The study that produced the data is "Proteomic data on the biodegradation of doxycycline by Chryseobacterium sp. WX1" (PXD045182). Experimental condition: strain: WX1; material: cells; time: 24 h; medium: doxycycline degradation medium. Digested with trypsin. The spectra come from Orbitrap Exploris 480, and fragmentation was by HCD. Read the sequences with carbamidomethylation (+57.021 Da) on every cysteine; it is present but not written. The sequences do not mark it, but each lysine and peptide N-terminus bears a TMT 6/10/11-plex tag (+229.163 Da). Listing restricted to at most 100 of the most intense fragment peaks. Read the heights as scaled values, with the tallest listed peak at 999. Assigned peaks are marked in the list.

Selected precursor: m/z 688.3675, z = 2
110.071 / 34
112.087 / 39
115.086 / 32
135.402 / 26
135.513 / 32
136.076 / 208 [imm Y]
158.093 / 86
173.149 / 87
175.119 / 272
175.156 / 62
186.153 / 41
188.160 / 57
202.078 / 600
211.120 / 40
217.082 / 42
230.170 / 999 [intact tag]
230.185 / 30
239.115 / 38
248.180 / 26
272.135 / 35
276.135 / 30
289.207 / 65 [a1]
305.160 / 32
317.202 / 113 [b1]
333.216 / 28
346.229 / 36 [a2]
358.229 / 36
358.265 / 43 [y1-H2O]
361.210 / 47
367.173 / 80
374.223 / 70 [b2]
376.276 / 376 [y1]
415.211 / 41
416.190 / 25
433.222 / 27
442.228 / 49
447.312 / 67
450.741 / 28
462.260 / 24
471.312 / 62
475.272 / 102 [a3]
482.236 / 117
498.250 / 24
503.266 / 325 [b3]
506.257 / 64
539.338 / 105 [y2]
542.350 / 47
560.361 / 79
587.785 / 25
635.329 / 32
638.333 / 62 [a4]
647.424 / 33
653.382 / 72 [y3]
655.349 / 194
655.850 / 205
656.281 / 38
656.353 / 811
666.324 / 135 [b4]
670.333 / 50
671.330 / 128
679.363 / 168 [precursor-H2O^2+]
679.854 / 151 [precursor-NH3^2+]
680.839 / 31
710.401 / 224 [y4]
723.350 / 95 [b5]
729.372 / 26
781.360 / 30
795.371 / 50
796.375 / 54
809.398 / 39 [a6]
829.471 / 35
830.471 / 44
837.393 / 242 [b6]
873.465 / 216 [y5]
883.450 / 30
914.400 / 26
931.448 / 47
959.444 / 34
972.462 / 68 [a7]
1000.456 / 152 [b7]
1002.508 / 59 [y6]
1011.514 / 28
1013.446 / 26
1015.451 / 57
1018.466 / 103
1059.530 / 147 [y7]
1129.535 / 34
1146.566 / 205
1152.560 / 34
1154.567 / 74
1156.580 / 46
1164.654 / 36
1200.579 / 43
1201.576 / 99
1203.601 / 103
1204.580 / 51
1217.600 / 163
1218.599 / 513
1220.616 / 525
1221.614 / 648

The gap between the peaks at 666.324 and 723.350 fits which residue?
The spacing comes out at 57.026. That corresponds to glycine (G), residue mass 57.021.

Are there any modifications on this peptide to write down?
Negative.

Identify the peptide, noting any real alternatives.
SGEYGNYK [0.99]